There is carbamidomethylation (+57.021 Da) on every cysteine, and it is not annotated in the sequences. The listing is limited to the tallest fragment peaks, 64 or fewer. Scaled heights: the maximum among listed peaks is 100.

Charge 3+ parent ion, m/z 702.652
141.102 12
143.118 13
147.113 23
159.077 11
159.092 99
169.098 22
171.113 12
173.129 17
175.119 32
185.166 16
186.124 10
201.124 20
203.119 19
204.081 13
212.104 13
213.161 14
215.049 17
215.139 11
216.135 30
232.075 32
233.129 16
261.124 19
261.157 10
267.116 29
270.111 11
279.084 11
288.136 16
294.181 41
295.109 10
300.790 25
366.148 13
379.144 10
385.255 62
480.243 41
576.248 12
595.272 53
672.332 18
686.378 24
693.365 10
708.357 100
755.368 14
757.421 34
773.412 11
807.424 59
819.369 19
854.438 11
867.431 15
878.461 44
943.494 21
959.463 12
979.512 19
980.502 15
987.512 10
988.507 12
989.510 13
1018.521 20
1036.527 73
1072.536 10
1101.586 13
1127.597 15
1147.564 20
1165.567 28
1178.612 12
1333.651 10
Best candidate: ACFLMAHNGWVM[Oxidation]GDDPLR, 0.90
Matched intensity: 21%; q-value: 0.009; Protein's organism: Rattus norvegicus; Order not shown by the fragments: A1-C2, L4-V11, G13-D15, P16-L17
Annotated peaks: y1 175.119 | y3 385.255 | y6 672.332 | y7 819.369 | b2 232.075 | b3 379.144 | y7-CH4SO 755.368 | y8-CH4SO 854.438 | a2 204.081 | immonium W 159.092

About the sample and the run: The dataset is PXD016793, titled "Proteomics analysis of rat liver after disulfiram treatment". organism=Rattus norvegicus. Liver homogenized in sodium deoxycholate buffer, reduced/alkylated (TCEP, chloroacetamide), trypsin digested, SDB-RPS StageTip cleanup; nanoLC C18 120 min gradient, Q Exactive HF-X DDA top20 HCD positive mode; MaxQuant LFQ. The sample: strain: Sprague-Dawley; material: liver; treatment: none (standard diet alone); dose: 0 mg/kg body weight; medium: standard diet; time: 12 weeks. Protein cleavage by trypsin. MS2 fragmentation method: HCD.